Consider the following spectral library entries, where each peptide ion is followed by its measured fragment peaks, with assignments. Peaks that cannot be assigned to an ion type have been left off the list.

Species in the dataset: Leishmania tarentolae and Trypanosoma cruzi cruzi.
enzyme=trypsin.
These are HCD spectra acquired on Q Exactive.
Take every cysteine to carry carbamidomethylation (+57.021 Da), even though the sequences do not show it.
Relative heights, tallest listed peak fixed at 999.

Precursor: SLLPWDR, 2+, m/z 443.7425
[70.066,252] [imm(P)]
[86.097,916] [imm(L/I)]
[112.087,17] [imm(R-NH3)]
[159.091,17] [imm(W)]
[173.128,999] [a2]
[175.119,271] [y1]
[183.149,20] [internal-LP-CO]
[201.123,777] [b2]
[211.144,20] [internal-LP]
[256.144,41] [internal-PW-CO]
[284.139,38] [internal-PW]
[287.142,134] [y4^2+]
[290.146,30] [y2]
[314.207,33] [b3]
[399.168,21] [internal-PWD]
[459.198,23] [y3-NH3]
[476.225,135] [y3]
[556.252,70] [y4-NH3]
[573.278,849] [y4]
[668.349,16] [y5-H2O]
[686.362,198] [y5]
Probability: 0.99

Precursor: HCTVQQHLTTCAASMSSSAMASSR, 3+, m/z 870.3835
[251.150,81] [internal-HL]
[262.085,59] [internal-CT]
[262.151,53] [y2]
[298.097,632] [b2]
[349.184,152] [y3]
[399.141,50] [b3]
[420.220,193] [y4]
[446.199,346] [b7^2+]
[498.212,85] [b4]
[502.740,194] [b8^2+]
[544.258,75] [b9-H2O^2+]
[551.261,182] [y5]
[553.265,122] [b9^2+]
[594.779,96] [b10-H2O^2+]
[603.789,81] [b10^2+]
[622.298,183] [y6]
[626.270,172] [b5]
[674.799,123] [b11-H2O^2+]
[683.799,160] [b11^2+]
[709.330,333] [y7]
[719.321,245] [b12^2+]
[754.328,434] [b6]
[754.839,233] [b13^2+]
[789.350,210] [b14-H2O^2+]
[796.361,459] [y8]
[863.393,53] [a7]
[864.383,71] [precursor-H2O^3+]
[883.394,999] [y9]
[891.387,210] [b7]
[1004.480,179] [b8]
[1014.433,518] [y10]
[1101.466,910] [y11]
[1105.522,56] [b9]
[1154.493,60] [y12-H2O]
[1156.515,50] [y22^2+]
[1157.026,88] [y22^2+ isotope]
[1172.504,669] [y12]
[1236.536,81] [y23^2+]
[1243.540,349] [y13]
[1403.577,325] [y14]
[1504.616,335] [y15]
[1605.671,466] [y16]
[1718.742,117] [y17]
Probability: 0.99

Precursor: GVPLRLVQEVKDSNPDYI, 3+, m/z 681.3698
[157.098,385] [b2]
[185.092,167] [internal-PD-CO]
[212.103,77] [internal-NP]
[213.087,842] [internal-PD]
[295.165,919] [y2]
[367.244,96] [internal-PLR]
[376.151,226] [internal-PDY]
[445.204,110] [internal-KDSN]
[489.233,190] [y4-H2O]
[507.244,176] [y4]
[523.334,93] [b5]
[579.399,232] [internal-PLRLV]
[636.419,90] [b6]
[667.892,188] [b12^2+]
[711.407,99] [b13^2+]
[735.486,239] [b7]
[759.422,122] [b14-H2O^2+]
[768.436,247] [b14^2+]
[863.546,203] [b8]
[865.966,97] [b16-NH3^2+]
[874.472,999] [b16^2+]
[943.497,106] [y16^2+]
[956.004,106] [b17^2+]
[992.583,375] [b9]
[1063.659,223] [a10]
[1091.657,614] [b10]
[1334.768,76] [b12]
Probability: 0.99

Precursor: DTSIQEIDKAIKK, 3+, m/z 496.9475
[129.102,577] [y1-H2O]
[130.086,162] [y1-NH3]
[147.113,299] [y1]
[173.129,631] [internal-SI-CO]
[189.087,999] [a2]
[199.071,258] [b2-H2O]
[201.124,163] [internal-SI]
[217.082,347] [b2]
[240.098,53] [internal-QE-H2O]
[242.149,78] [internal-IQ]
[258.109,135] [internal-QE]
[275.208,153] [y2]
[286.104,185] [b3-H2O]
[329.183,75] [internal-SIQ]
[371.194,64] [internal-IQE]
[388.291,45] [y3]
[428.251,53] [internal-IDKA]
[458.226,84] [internal-SIQE]
[459.326,70] [y4]
[527.816,178] [y9-H2O^2+]
[528.312,258] [y9-NH3^2+]
[536.822,188] [y9^2+]
[587.424,100] [y5]
[593.364,102] [y10^2+]
[636.881,295] [y11^2+]
[702.450,135] [y6]
[815.538,113] [y7]
[944.576,206] [y8]
[1055.616,51] [y9-NH3]
[1072.629,111] [y9]
Probability: 0.99